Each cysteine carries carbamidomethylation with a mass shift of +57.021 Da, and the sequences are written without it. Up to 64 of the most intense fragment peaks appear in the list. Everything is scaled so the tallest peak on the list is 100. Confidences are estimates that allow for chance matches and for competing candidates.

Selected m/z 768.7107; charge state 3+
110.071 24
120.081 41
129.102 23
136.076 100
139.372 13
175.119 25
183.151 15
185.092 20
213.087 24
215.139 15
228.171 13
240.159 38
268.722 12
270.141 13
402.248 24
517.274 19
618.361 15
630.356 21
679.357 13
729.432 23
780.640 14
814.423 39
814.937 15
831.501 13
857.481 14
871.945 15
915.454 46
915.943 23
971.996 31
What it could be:
* ETMLSDGLNSLTYQVLDVQR with a sodium ion in place of a proton (+21.982 Da); the site is not settled (confidence 0.40)
Precursor neutral mass: 2303.110 Da
Peak assignments:
| m/z | ion |
|---|---|
| 175.119 | y1+ |
| 402.248 | y3+ |
| 517.274 | y4+ |
| 630.356 | y5+ |
| 729.432 | y6+ |
| 857.481 | y7+ |
| 871.945 | y15++ |
| 915.454 | y16++ |
| 971.996 | y17++ |
| 213.087 | b2-H2O+ |
| 215.139 | internal LT |
| 136.076 | immonium Y |

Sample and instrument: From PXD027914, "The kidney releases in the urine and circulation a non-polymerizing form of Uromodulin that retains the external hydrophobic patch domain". Sampled organism(s): Homo sapiens. The digest was prepared with trypsin. MS/MS fragmentation: HCD.